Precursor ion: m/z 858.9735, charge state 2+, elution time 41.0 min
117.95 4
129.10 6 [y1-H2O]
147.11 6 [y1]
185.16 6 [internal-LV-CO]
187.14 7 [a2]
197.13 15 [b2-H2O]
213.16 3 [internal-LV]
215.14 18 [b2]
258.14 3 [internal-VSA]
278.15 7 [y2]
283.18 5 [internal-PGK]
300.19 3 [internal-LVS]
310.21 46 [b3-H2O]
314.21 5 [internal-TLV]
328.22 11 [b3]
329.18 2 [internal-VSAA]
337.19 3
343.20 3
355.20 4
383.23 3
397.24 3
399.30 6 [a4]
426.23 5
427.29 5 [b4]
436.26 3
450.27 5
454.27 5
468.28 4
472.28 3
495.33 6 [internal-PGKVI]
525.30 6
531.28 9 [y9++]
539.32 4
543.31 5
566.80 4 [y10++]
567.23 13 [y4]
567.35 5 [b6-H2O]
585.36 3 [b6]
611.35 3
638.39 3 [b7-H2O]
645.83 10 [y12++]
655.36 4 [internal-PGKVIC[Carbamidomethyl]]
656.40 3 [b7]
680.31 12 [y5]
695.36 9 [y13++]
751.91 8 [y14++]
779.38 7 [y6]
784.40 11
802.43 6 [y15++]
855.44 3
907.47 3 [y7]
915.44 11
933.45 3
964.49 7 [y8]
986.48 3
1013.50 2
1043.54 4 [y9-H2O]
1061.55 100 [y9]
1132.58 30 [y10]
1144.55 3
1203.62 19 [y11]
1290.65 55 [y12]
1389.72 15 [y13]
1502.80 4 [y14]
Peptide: ITLVSAAPGKVIC[Carbamidomethyl]EMK, 99%
Mods: carbamidomethylation on C13
Monoisotopic mass: 1715.9314 Da
Bonds covered: 14 of 15
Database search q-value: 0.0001
Observed mass: 1715.932 Da

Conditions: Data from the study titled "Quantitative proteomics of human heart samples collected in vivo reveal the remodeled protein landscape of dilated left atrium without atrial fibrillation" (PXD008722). Organism(s): Homo sapiens. Sample conditions: material: right atrium biopsy; clinical group: mitral valve regurgitation; fraction: 5. The sample was digested using trypsin. Acquisition details: instrument Q Exactive, fragmentation HCD.